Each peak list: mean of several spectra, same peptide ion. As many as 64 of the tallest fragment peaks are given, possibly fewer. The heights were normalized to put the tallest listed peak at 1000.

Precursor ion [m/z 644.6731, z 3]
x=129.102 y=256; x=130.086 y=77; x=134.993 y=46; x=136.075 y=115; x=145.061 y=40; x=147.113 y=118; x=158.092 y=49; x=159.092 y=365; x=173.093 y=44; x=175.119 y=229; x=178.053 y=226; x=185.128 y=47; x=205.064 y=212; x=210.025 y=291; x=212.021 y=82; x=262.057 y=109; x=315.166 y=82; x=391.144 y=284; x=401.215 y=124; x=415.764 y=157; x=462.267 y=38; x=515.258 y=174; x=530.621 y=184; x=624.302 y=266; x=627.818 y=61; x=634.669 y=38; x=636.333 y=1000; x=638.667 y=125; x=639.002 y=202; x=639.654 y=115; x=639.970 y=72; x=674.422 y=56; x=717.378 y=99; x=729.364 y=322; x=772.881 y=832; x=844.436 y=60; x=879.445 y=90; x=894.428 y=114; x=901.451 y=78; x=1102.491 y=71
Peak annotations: y1 175.119; precursor-NH3(3+) 639.002; y14(3+) 530.621; y7(2+) 415.764; precursor-H2O(3+) 638.667; immonium Y 136.075; y13(2+) 717.378; b16(2+) 879.445; a3 315.166; y16-NH3(2+) 901.451; b10 1102.491; y15-NH3(2+) 844.436; y6 674.422; y1-NH3 158.092; y4 462.267
Best hit: INDRGPYGNDRVISLSR [probable]
Modifications: none
Calculated mass: 1930.9973 Da
Share of listed intensity explained: 24%
Cleavages seen: 6 of 16
Protein's organism: Escherichia coli
Stretches of unproven order: I1-D3, G5-D10, V12-I13, S14-S16

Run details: Derived from Escherichia coli. Fragmentation used: HCD.